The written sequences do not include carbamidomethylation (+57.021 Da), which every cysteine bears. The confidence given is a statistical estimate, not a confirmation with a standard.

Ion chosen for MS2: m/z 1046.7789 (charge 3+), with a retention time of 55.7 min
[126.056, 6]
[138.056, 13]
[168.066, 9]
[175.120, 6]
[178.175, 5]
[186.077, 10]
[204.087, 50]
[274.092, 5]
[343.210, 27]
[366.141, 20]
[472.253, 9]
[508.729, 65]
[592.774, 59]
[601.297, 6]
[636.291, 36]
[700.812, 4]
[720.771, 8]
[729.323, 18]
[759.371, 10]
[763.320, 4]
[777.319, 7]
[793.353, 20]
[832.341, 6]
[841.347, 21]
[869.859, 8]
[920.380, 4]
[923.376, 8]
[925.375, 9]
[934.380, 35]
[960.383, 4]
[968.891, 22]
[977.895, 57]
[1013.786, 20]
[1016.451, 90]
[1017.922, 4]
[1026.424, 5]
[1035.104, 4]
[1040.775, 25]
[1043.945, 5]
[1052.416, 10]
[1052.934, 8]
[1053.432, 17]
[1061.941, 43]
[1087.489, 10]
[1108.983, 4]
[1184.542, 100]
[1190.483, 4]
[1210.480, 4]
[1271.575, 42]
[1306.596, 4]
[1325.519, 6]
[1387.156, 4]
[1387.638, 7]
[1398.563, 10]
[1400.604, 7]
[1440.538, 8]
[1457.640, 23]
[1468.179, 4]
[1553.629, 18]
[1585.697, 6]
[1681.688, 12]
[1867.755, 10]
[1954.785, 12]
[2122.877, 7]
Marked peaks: y1 at 175.120, y3 at 343.210, y4 at 472.253, y5 at 601.297, y7 at 759.371, y9 at 1016.451, y9++ at 508.729, y10 at 1087.489, y11 at 1184.542, y11++ at 592.774, y12 at 1271.575, y12++ at 636.291, y13++ at 700.812, y14 at 1457.640, y14++ at 729.323, y15 at 1585.697, y15++ at 793.353, b7 at 923.376, b8 at 1052.416, b10 at 1210.480, b11 at 1325.519, b12 at 1440.538, b12++ at 720.771, b13 at 1553.629, b13++ at 777.319, b14 at 1681.688, b14++ at 841.347, b15++ at 869.859, b16 at 1867.755, b16++ at 934.380, b17 at 1954.785, b17++ at 977.895, b18++ at 1026.424, b19 at 2122.877, b19++ at 1061.941, b21++ at 1190.483, b25++ at 1398.563, b14-H2O++ at 832.341, b16-H2O++ at 925.375, b17-H2O++ at 968.891, b19-H2O++ at 1052.934, b19-NH3++ at 1053.432, precursor-H2O+++ at 1040.775
Assignment: FHTTCFEEGTDDIQGESPAPCGTEEPAR (confidence 0.99)
PTMs: only the fixed ones | Chemical formula: C130H192N36O51S2 | Precursor error: +5.4 ppm | Cleavages seen: 17 of 27 | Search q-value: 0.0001 | Observed mass: 3137.315 Da

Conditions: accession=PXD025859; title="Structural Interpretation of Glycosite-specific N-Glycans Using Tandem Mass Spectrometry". Sample details: organism: Mus musculus; material: brain; treatment: untreated; extract: MAX glycopeptide enrichment. The peptides come from proteins digested with trypsin. For these measurements the instrument was Orbitrap Fusion Lumos and fragmentation was done by HCD.